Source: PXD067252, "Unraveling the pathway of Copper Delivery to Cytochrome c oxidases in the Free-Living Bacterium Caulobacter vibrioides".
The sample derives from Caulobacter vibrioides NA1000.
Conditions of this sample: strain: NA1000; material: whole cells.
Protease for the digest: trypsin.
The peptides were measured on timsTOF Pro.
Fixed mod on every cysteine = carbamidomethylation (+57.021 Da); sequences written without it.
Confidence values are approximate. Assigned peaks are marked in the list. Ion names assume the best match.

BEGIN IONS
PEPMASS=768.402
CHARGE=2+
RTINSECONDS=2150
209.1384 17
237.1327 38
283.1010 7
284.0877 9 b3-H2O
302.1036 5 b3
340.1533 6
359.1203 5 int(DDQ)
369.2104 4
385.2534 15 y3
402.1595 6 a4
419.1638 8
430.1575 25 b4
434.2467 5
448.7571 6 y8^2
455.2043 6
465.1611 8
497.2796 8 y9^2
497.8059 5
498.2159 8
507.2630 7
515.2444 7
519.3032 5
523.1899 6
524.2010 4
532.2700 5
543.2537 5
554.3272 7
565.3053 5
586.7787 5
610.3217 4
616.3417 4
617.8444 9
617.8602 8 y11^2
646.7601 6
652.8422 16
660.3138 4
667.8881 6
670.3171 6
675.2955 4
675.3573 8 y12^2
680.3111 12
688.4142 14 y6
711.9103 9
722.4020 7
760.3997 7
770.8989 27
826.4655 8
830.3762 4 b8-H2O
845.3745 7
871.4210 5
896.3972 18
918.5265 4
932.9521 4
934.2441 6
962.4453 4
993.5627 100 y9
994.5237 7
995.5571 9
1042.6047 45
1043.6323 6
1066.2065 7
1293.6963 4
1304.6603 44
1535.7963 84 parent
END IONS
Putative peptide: ADDQLPAHFGVLPR, confident, 99%
Modified residues: none; Elemental formula: C69H106N20O20; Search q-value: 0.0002; Species: Caulobacter vibrioides; Precursor neutral mass: 1534.789 Da